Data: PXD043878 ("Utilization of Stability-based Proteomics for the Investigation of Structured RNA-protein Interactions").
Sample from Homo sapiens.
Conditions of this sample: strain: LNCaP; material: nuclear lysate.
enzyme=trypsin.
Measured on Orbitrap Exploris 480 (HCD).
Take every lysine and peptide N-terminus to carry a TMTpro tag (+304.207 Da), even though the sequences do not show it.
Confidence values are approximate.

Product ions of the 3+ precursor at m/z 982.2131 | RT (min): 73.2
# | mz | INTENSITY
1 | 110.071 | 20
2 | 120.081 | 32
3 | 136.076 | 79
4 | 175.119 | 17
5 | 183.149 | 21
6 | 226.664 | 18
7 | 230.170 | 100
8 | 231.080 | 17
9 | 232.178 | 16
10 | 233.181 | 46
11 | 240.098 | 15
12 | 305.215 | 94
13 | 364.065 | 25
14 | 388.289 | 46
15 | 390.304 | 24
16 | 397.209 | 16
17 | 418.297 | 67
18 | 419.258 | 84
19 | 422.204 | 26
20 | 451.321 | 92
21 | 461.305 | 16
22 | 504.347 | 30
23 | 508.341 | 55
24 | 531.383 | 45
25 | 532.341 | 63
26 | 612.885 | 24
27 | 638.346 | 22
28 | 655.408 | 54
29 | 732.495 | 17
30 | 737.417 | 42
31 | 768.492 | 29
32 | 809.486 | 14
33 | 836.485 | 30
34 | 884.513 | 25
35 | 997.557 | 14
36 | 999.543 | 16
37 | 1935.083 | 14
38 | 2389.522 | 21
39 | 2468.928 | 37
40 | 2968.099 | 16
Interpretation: NLPYKITAEEMYDIFGK
Confidence in the match: very strong
Mods: only the fixed ones; Chemical formula: C118[13C]21H217N23[15N]6O37S; Matched intensity: 46%; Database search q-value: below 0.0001; Source protein: Splicing factor 3B subunit 6 (SF3B6, Q9Y3B4); Location: 25-41; Taxon: Homo sapiens; Residues the ladder does not order: P3-K5, I6-E10, M11-D13
Assignments: 120.081 F immonium; 136.076 Y immonium; 305.215 tag ion; 419.258 b1; 451.321 y1; 504.347 a2; 508.341 y2; 532.341 b2; 612.885 b5++; 655.408 y3; 768.492 y4; 884.513 b10++